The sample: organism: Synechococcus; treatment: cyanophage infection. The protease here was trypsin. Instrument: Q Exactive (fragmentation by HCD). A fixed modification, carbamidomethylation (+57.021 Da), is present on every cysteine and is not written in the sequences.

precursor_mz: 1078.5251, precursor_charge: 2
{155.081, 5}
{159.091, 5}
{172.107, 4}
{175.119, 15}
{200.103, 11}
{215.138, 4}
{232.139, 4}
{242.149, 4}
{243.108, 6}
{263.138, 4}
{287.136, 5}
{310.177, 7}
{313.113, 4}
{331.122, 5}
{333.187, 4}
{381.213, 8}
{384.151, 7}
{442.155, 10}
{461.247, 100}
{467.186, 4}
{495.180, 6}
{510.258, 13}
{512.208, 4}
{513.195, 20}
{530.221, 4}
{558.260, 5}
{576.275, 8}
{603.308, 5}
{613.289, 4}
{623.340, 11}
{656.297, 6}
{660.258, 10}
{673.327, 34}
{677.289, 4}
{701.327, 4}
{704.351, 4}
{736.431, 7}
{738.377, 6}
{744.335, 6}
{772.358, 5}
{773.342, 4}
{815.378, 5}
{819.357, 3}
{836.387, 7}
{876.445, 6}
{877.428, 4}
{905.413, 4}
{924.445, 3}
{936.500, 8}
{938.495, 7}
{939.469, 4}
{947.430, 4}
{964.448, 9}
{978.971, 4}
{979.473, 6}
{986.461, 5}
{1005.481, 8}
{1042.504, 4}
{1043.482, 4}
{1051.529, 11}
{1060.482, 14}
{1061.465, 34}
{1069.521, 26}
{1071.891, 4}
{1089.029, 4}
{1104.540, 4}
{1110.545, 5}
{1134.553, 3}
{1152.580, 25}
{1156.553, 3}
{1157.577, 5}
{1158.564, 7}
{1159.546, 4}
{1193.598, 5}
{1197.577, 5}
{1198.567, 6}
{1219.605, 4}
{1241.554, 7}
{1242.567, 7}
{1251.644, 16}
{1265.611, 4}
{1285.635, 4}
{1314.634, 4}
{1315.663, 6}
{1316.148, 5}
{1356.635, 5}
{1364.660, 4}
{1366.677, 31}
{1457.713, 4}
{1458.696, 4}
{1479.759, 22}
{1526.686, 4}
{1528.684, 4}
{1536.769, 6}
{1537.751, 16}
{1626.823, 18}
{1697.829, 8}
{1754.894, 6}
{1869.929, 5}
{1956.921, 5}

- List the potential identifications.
  - QASN[+0.9840]GAFLDVTDAEIIEAYK - 99%

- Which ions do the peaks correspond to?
  - a2, 172.107
- b2, 200.103
- b3, 287.136
- y2, 310.177
- int(ASN[+0.9840]G), 331.122
- y3, 381.213
- b4-H2O, 384.151
- b5-NH3, 442.155
- y4, 510.258
- b6-H2O, 512.208
- b6-NH3, 513.195
- b6, 530.221
- y5, 623.340
- b7-NH3, 660.258
- b7, 677.289
- y6, 736.431
- b8-H2O, 772.358
- b8-NH3, 773.342
- b9, 905.413
- y8, 936.500
- y18++, 978.971
- y18++ M+1, 979.473
- b10-H2O, 986.461
- y19-H2O++, 1005.481
- y9, 1051.529
- p-H2O++, 1069.521
- y10-H2O, 1134.553
- y10, 1152.580
- y11, 1251.644
- y12, 1366.677
- y13, 1479.759
- y14, 1626.823
- y16, 1754.894
- y17, 1869.929
- y18, 1956.921

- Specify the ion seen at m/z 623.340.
  m/z 623.340: y5, the last 5 residues (IEAYK), charge 1+.

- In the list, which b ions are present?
  b2, b3, b6, b7 and b9.